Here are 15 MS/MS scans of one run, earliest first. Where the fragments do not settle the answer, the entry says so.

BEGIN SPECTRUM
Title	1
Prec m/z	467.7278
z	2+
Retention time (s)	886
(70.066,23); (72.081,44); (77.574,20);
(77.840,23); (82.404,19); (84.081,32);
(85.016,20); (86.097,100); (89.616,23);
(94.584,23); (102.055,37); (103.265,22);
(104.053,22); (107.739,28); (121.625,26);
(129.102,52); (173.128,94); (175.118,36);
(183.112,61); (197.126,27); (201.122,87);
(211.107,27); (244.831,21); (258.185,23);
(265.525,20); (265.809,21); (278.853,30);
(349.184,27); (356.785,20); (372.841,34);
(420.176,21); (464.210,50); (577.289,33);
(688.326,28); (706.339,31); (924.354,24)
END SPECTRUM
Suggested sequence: EVELDSSR [0.99]
Calculated monoisotopic mass: 933.4403 Da
Cleavages seen: 5 of 7
Protein's organism: Aspergillus brasiliensis
Interpreted peaks: imm. V (72.081), imm. L/I (86.097), a1 (102.055), y1 (175.118), a2 (201.122), b2-18 (211.107), y3 (349.184), y4 (464.210), y5 (577.289), y6-18 (688.326), y6 (706.339)

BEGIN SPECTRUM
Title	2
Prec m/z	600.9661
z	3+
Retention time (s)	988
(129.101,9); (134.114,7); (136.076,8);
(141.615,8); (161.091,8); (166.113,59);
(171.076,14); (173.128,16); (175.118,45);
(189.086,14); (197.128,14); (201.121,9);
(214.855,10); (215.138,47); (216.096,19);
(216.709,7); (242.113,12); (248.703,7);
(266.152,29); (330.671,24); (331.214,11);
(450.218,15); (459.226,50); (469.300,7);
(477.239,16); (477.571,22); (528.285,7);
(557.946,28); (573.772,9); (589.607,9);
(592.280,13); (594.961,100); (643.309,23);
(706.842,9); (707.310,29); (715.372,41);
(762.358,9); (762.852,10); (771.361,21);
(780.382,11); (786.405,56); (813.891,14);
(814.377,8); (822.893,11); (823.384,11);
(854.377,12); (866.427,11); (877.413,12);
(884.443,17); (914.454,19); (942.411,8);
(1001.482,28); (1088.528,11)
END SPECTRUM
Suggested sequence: EIEQRLDQEEAERR [0.90]
Calculated monoisotopic mass: 1799.8762 Da
Cleavages seen: 7 of 13
Protein's organism: Aspergillus brasiliensis
Interpreted peaks: y2^2 (166.113), y1 (175.118), a2 (215.138), y4^2 (266.152), y5^2 (330.671), y2 (331.214), y7-18^2 (450.218), y7^2 (459.226), y11^3 (477.239), y11^3 iso1 (477.571), y13^3 (557.946), precursor-18^3 (594.961), y5-17 (643.309), y11-17^2 (706.842), y11^2 (715.372), y6-18 (771.361), b13^2 (813.891), b7-18 (866.427), b7 (884.443)

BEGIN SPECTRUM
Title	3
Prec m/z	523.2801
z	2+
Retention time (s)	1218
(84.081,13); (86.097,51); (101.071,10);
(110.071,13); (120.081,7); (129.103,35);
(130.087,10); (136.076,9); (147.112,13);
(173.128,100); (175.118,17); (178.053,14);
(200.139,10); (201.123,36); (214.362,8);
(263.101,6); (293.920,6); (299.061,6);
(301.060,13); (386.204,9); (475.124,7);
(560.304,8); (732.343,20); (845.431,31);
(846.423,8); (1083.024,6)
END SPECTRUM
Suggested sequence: TVLGDGVEQK [0.90]
Calculated monoisotopic mass: 1044.5451 Da
Cleavages seen: 4 of 9
Protein's organism: Aspergillus brasiliensis
Interpreted peaks: imm. K-17 (84.081), imm. L/I (86.097), imm. Q (101.071), y1-18 (129.103), y1-17 (130.087), y1 (147.112), a2 (173.128), b2 (201.123), y3-18 (386.204), y5 (560.304), y7 (732.343), y8 (845.431)

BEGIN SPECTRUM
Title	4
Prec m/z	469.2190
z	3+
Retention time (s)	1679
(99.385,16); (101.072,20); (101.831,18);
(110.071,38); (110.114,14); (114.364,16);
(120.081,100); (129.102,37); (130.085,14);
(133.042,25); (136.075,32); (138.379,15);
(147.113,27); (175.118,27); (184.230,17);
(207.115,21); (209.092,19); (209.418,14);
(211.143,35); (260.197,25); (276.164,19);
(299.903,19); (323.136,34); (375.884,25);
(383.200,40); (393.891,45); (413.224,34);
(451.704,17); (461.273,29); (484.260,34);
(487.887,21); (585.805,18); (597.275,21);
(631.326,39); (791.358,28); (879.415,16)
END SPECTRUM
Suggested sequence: QPNFQC[Carbamidomethyl]FAHTR [0.99]
Calculated monoisotopic mass: 1404.6357 Da
Cleavages seen: 6 of 10
Protein's organism: Aspergillus brasiliensis
Interpreted peaks: a1 (101.072), imm. H (110.071), imm. F (120.081), imm. C(cam) (133.042), y1 (175.118), y3^2 (207.115), b2-17 (209.092), y2 (276.164), b3-17 (323.136), y3 (413.224), y7-17^2 (451.704), y4 (484.260), b5-18 (597.275), y5 (631.326), y6 (791.358)

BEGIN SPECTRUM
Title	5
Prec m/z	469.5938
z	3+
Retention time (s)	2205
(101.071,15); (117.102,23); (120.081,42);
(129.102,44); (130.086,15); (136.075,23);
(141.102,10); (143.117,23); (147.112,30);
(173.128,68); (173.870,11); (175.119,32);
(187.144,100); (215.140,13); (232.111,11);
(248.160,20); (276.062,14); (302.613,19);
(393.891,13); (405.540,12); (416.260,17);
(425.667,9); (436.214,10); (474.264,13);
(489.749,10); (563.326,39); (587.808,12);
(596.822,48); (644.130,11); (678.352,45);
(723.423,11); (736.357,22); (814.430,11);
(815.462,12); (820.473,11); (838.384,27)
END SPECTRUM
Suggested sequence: TLTIRDTGIGMTK [0.90]
Calculated monoisotopic mass: 1405.7599 Da
Cleavages seen: 5 of 12
Protein's organism: Aspergillus brasiliensis
Interpreted peaks: y1-18 (129.102), y1-17 (130.086), y1 (147.112), a2 (187.144), b2 (215.140), y2 (248.160), y4 (436.214), y9^2 (489.749), y11-18^2 (587.808), y11^2 (596.822)

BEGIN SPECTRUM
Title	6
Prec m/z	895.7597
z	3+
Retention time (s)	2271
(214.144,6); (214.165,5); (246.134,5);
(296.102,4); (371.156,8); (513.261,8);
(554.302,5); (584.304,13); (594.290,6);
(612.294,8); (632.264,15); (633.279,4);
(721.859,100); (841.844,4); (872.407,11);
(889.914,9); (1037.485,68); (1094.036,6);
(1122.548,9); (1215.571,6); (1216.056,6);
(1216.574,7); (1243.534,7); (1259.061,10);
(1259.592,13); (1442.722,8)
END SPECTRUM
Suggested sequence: APSGEGLPAQGYDPGRDTYQAPPANR [0.60]
Interpreted peaks: int(PSGE) (371.156), y5 (554.302), a7 (584.304), b7-18 (594.290), b7 (612.294), int(PAQGYD) (632.264), y13^2 (721.859), y19^2 (1037.485), y20^2 (1094.036), y21^2 (1122.548), y23^2 (1215.571), y13 (1442.722)

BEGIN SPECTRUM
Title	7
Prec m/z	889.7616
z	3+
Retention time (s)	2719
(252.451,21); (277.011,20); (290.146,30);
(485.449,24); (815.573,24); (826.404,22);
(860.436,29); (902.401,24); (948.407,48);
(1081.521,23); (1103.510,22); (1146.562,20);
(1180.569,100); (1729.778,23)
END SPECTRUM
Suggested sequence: GVNHVDYYPQADKPYLLTTSDDR [0.60]
Interpreted peaks: y2 (290.146), y15^2 (860.436), b8 (948.407), y10 (1180.569), b15-18 (1729.778)

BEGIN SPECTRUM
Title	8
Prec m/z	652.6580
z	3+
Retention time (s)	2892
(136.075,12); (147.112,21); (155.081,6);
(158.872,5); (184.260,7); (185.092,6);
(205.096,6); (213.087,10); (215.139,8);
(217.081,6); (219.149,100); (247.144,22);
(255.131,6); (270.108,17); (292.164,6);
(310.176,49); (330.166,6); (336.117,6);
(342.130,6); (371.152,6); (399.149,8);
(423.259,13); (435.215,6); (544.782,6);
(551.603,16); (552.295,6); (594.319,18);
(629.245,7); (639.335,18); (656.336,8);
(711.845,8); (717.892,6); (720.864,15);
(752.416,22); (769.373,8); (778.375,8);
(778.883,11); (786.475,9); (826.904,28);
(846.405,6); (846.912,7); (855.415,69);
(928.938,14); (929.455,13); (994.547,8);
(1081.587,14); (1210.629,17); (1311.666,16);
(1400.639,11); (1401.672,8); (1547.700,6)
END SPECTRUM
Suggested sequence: VFGPDETESNKLSEIYK [0.99]
Calculated monoisotopic mass: 1954.9524 Da
Cleavages seen: 15 of 16
Protein's organism: Aspergillus brasiliensis
Interpreted peaks: imm. Y (136.075), y1 (147.112), int(GP) (155.081), int(PD-28) (185.092), int(FG) (205.096), int(PD) (213.087), int(ES) (217.081), a2 (219.149), b2 (247.144), int(GPD) (270.108), y2-18 (292.164), y2 (310.176), int(LSE) (330.166), int(PDE) (342.130), int(GPDE) (399.149), y3 (423.259), y14^3 (551.603), y4 (552.295), y5 (639.335), y11^2 (656.336), y12^2 (720.864), y6 (752.416), y13-18^2 (769.373), y13^2 (778.375), y13^2 iso1 (778.883), y14^2 (826.904), y15-18^2 (846.405), y15-18^2 iso1 (846.912), y15^2 (855.415), y16^2 (928.938), y8 (994.547), y9 (1081.587), y10 (1210.629), y11 (1311.666)

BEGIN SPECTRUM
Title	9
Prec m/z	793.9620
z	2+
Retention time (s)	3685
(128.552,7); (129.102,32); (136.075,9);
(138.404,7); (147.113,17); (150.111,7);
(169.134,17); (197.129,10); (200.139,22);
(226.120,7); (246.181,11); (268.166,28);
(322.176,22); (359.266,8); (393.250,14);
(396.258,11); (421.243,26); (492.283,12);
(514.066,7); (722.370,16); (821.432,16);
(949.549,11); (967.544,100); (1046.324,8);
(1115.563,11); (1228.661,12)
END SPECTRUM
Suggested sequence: [Gln->pyro-Glu]-QIPVAKPGPDEILVK [0.99]
Calculated monoisotopic mass: 1585.9079 Da
Cleavages seen: 8 of 14
Protein's organism: Aspergillus brasiliensis
Interpreted peaks: y1-18 (129.102), y1 (147.113), a2 (197.129), int(AK) (200.139), y2 (246.181), int(PVA) (268.166), b3 (322.176), y3 (359.266), a4 (393.250), int(PVAK) (396.258), b4 (421.243), b5 (492.283), y9-18 (949.549), y9 (967.544), b11 (1115.563), b12 (1228.661)

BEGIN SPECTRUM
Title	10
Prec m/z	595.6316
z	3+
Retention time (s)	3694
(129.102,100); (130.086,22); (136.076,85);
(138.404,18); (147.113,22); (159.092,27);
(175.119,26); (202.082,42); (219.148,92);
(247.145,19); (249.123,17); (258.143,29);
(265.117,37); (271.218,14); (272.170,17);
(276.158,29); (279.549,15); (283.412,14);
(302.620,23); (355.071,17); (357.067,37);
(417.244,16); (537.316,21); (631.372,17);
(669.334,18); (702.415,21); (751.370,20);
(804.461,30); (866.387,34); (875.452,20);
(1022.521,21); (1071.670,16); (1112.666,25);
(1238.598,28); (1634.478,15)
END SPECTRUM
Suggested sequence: FVSNVDTFGWLKDEK [0.99]
Calculated monoisotopic mass: 1783.8781 Da
Cleavages seen: 7 of 14
Protein's organism: Aspergillus brasiliensis
Interpreted peaks: y1-18 (129.102), y1-17 (130.086), y1 (147.113), imm. W (159.092), a2 (219.148), b2 (247.145), y2-18 (258.143), y2 (276.158), y11^2 (669.334), y7 (875.452), y8 (1022.521), y10 (1238.598)

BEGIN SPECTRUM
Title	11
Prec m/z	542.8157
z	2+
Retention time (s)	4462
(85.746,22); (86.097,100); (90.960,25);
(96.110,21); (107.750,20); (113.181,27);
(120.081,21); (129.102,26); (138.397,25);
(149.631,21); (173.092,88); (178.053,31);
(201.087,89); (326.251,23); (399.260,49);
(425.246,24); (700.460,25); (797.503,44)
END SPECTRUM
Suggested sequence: AESPLDVLLK [0.90]
Calculated monoisotopic mass: 1083.6176 Da
Cleavages seen: 3 of 9
Protein's organism: Aspergillus brasiliensis
Interpreted peaks: imm. L/I (86.097), y1-18 (129.102), a2 (173.092), b2 (201.087), y7^2 (399.260), y6 (700.460), y7 (797.503)

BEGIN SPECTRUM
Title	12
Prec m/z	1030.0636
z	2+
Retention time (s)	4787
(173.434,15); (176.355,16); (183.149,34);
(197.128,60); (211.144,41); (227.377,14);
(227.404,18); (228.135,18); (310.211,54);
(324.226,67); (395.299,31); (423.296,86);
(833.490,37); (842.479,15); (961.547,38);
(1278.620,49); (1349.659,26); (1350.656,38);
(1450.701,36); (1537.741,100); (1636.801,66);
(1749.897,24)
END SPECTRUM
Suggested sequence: VPIIVSTASDDQPLFSITR [0.90]
Calculated monoisotopic mass: 2058.0997 Da
Cleavages seen: 9 of 18
Protein's organism: Aspergillus brasiliensis
Interpreted peaks: int(PI-28) (183.149), b2 (197.128), int(PI) (211.144), b3 (310.211), int(PII) (324.226), a4 (395.299), b4 (423.296), y7 (833.490), y8 (961.547), y11 (1278.620), y12 (1349.659), y12 iso1 (1350.656), y13 (1450.701), y14 (1537.741), y15 (1636.801), y16 (1749.897)

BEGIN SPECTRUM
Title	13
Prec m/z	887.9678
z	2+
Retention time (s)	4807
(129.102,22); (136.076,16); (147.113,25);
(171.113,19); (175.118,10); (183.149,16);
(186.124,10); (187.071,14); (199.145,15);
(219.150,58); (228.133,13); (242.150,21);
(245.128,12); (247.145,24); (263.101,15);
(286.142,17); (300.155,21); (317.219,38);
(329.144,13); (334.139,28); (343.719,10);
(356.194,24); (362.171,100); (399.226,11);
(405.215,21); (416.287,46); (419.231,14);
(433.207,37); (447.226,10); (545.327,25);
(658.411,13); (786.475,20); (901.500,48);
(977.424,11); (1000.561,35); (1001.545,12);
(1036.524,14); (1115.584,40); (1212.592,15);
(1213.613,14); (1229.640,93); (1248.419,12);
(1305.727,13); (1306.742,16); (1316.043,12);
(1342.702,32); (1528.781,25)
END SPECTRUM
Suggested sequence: VFDALNDVDQLEVGIK [0.99]
Calculated monoisotopic mass: 1773.9149 Da
Cleavages seen: 13 of 15
Protein's organism: Aspergillus brasiliensis
Interpreted peaks: y1-18 (129.102), y1 (147.113), int(GI) (171.113), int(DA) (187.071), a2 (219.150), int(LN) (228.133), int(QL) (242.150), b2 (247.145), int(FD) (263.101), int(DAL) (300.155), y3 (317.219), int(NDV) (329.144), int(FDA) (334.139), b3 (362.171), int(LEVG) (399.226), a4 (405.215), y4 (416.287), b4 (433.207), int(FDAL) (447.226), y5 (545.327), y6 (658.411), y7 (786.475), y8 (901.500), y9 (1000.561), y10 (1115.584), b11-18 (1212.592), y11 (1229.640), y12 (1342.702), y14 (1528.781)

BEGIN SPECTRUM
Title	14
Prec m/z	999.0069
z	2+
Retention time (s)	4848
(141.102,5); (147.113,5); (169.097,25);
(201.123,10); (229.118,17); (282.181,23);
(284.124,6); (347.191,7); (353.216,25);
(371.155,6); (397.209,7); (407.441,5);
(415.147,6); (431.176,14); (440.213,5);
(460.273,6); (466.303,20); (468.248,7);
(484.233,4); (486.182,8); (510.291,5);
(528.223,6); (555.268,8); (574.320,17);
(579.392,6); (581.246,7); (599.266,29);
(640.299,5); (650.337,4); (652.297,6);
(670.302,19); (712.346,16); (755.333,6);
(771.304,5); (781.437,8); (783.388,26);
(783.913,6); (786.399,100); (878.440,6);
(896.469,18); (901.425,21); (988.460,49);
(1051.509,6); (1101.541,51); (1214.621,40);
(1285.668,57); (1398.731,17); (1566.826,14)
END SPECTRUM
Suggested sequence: IDSDPALALLSDPDNLEAK [0.99]
Calculated monoisotopic mass: 1996.0001 Da
Cleavages seen: 14 of 18
Protein's organism: Aspergillus brasiliensis
Interpreted peaks: int(PA-28) (141.102), y1 (147.113), int(PA) (169.097), a2 (201.123), b2 (229.118), int(PAL) (282.181), int(DPA) (284.124), y3 (347.191), int(PALA) (353.216), int(SDPA) (371.155), int(DPAL) (397.209), int(DSDP) (415.147), b4 (431.176), int(PDNL) (440.213), y4 (460.273), int(PALAL) (466.303), b5 (528.223), y5 (574.320), b6 (599.266), b7 (712.346), b8 (783.388), y15^2 (783.913), y7 (786.399), b9 (896.469), y8 (901.425), y9 (988.460), y10 (1101.541), y11 (1214.621), y12 (1285.668), y13 (1398.731), y15 (1566.826)

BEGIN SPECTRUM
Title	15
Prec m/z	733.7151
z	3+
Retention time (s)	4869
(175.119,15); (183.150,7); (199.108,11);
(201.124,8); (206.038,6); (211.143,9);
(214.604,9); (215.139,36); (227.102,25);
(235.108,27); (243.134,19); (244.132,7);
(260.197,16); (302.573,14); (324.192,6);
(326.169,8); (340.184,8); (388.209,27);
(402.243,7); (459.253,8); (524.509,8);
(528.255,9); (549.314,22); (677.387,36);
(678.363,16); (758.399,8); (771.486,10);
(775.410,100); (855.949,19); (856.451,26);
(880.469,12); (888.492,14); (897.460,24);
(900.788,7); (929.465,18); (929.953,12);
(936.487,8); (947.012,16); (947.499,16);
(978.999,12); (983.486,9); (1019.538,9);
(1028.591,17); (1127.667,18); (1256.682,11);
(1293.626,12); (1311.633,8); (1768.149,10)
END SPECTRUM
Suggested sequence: ELVM[Oxidation]GALRDYFLPEFLNR [0.99]
Calculated monoisotopic mass: 2198.1194 Da
Cleavages seen: 9 of 17
Protein's organism: Aspergillus brasiliensis
Interpreted peaks: y1 (175.119), int(LP-28) (183.150), int(PE-28) (199.108), int(LP) (211.143), a2 (215.139), int(PE) (227.102), b2 (243.134), b3-18 (324.192), int(LPE) (340.184), y6^2 (388.209), y3 (402.243), b5-18 (528.255), y4 (549.314), y5 (678.363), y6 (775.410), y14^2 (855.949), y14^2 iso1 (856.451), y7 (888.492), y15^2 (929.465), y16^2 (978.999), b9-18 (983.486), b11-18 (1293.626), b11 (1311.633)

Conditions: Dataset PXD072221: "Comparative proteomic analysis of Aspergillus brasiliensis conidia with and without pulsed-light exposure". Taxonomy: Aspergillus brasiliensis CBS 101740. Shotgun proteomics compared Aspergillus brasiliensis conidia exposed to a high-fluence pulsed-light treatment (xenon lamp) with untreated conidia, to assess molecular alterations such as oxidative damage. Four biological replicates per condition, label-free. Sample conditions: strain: CBS 101740; material: conidia; treatment: untreated control; dose: 0 J/cm2. Cleaved with trypsin. Measured on Q Exactive HF.